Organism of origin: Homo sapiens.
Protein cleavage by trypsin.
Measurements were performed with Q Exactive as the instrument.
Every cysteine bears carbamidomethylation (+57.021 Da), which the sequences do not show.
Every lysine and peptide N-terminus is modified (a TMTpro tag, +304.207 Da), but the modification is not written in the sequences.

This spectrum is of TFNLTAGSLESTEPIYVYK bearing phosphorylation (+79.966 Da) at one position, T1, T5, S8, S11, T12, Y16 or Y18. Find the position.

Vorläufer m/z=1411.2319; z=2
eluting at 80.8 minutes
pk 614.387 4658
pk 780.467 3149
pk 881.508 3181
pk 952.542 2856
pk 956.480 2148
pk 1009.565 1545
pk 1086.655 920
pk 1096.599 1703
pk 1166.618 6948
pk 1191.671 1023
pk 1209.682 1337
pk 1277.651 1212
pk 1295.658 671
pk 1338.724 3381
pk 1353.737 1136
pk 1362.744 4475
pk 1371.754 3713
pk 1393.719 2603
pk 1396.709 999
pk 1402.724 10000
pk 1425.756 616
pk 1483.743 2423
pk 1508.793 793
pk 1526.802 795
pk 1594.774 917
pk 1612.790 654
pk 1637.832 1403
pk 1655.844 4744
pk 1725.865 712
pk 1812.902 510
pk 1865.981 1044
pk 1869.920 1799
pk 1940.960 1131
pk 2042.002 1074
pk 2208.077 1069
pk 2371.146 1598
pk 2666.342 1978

The assignment to Y16 agrees with y2 at 614.387 and b17 at 2208.077, while the assignment to Y18 does not. y4 at 956.480, y6 at 1166.618 and b13 at 1655.844 can be matched with the modification on Y16, but not with it on T12. The signal assigned to y4 at 956.480, y6 at 1166.618 and b13 at 1655.844 is compatible with Y16 and not with S11. The peptide is TFNLTAGSLESTEPIY(ph)VYK; the site is Y16.

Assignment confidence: highly likely
Identified fragments:
- y2, 614.387
- b5, 881.508
- b6, 952.542
- y4, 956.480
- b7, 1009.565
- b8, 1096.599
- y6, 1166.618
- b9-H2O, 1191.671
- b9, 1209.682
- y7-H2O, 1277.651
- y7, 1295.658
- b10, 1338.724
- y8, 1396.709
- p-NH3²⁺, 1402.724
- b11, 1425.756
- y9, 1483.743
- b12-H2O, 1508.793
- b12, 1526.802
- y10-H2O, 1594.774
- y10, 1612.790
- b13-H2O, 1637.832
- b13, 1655.844
- y11, 1725.865
- y12, 1812.902
- b15, 1865.981
- y13, 1869.920
- y14, 1940.960
- y15, 2042.002
- b17, 2208.077
- b18, 2371.146